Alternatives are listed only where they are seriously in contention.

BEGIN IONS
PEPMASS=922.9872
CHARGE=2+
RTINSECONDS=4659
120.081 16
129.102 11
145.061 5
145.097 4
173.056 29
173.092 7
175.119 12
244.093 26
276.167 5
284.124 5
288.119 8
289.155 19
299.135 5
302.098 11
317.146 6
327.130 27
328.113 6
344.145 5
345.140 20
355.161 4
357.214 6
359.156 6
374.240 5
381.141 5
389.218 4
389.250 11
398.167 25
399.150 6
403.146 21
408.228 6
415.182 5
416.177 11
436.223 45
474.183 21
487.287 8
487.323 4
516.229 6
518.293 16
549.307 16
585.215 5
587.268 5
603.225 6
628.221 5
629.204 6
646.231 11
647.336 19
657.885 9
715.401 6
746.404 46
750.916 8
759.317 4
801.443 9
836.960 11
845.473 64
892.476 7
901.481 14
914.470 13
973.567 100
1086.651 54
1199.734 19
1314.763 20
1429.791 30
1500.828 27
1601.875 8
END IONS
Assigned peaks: 145.061 a1, 145.097 internal-AT-CO, 173.056 b1, 173.092 internal-AT, 175.119 y1, 244.093 b2, 276.167 y2, 288.119 internal-TAD, 302.098 internal-ADD, 317.146 a3, 327.130 b3-H2O, 344.145 internal-DDL, 345.140 b3, 359.156 internal-ATAD, 389.250 y3, 398.167 b4-H2O, 403.146 internal-TADD, 415.182 internal-ADDL, 416.177 b4, 487.287 y8^2, 518.293 y4, 628.221 b6-H2O, 646.231 b6, 647.336 y5, 657.885 y11^2, 715.401 y12^2, 746.404 y6, 750.916 y13^2, 759.317 b7, 801.443 y14^2, 836.960 y15^2, 845.473 y7, 914.470 precursor-NH3^2, 973.567 y8, 1086.651 y9, 1199.734 y10, 1314.763 y11, 1429.791 y12, 1500.828 y13, 1601.875 y14
Peptide matches:
#1 (+43.01)-EATADDLIKVVEELTR | 0.99
Calculated monoisotopic mass: 1843.9527 Da
Precursor error: +3.9 ppm
Explained intensity: 76%
Bond coverage: 15 of 15
Protein match: DNA damage-binding protein 1 (DDB1, Q16531)
Organism: Homo sapiens
Measured neutral mass: 1843.960 Da

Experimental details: The sample under study is from Homo sapiens. Experimental condition: clinical group: histologically normal; time: adult; material: natural killer cells; extract: basic reversed-phase peptide fractionation; method: basic reversed-phase fractionation, LTQ Orbitrap Elite; fraction: 19. The protein sample was treated with trypsin for digestion. For these spectra the fragmentation method was HCD.